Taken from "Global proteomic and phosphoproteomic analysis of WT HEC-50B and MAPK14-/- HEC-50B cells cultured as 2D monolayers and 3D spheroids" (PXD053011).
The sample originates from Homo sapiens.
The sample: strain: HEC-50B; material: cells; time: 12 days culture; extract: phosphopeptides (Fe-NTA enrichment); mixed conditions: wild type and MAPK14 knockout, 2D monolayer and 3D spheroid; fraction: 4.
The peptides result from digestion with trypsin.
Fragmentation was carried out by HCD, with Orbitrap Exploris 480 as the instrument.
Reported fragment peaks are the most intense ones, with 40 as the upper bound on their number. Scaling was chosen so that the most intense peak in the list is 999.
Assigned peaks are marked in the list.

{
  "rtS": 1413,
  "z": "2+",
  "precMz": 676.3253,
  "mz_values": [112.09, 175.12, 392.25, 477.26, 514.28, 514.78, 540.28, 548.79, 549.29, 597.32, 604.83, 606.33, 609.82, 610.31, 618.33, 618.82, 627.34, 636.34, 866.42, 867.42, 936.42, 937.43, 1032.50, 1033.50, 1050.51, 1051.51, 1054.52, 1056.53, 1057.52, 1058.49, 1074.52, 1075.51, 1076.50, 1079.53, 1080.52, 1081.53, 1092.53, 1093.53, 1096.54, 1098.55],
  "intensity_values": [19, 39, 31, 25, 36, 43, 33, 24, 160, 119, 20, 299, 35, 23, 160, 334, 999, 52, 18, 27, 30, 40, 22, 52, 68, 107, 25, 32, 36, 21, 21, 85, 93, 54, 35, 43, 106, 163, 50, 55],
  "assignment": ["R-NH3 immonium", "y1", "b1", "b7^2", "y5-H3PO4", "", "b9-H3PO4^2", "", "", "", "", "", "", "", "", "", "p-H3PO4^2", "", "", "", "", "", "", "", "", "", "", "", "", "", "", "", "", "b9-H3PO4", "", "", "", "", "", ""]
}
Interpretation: (+304.21)-SSFGGGRGS(+79.97)R - 0.70; other - 0.30
Precursor neutral mass: 1350.636 Da